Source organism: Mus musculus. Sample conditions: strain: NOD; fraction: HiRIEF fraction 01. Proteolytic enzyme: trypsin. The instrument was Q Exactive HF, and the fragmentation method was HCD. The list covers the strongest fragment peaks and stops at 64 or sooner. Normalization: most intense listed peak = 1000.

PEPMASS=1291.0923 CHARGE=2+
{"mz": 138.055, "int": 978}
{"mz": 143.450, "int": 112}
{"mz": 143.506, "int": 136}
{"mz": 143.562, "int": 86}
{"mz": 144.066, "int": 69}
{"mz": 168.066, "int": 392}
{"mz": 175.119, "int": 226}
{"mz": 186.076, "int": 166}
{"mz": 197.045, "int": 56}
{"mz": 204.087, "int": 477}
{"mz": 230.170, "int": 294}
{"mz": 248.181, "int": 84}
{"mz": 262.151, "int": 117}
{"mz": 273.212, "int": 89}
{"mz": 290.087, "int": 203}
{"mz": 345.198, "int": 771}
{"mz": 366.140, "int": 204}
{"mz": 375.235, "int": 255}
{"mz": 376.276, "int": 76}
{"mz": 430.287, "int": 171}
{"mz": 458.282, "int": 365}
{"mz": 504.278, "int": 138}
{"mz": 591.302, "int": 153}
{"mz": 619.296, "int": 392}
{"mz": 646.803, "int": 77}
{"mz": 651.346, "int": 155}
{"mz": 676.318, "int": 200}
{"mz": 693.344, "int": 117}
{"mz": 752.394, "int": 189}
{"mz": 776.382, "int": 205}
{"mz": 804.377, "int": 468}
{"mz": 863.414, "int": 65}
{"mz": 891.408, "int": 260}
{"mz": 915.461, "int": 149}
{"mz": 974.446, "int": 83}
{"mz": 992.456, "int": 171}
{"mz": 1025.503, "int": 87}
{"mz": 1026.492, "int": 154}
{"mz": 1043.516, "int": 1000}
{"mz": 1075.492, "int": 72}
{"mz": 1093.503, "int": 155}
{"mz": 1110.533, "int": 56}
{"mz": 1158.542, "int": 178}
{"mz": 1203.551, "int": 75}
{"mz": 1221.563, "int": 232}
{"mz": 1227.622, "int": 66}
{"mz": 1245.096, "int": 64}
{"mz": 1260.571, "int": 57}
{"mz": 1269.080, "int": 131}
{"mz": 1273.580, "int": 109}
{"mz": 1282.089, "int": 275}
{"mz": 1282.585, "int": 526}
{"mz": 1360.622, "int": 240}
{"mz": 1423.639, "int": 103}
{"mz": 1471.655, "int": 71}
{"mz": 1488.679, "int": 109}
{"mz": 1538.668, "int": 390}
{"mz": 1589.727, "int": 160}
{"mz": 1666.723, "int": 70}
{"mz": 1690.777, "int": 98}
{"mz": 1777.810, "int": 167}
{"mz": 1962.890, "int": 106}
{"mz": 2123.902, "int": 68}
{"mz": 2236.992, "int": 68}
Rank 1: unidentified
Precursor neutral mass: 2580.170 Da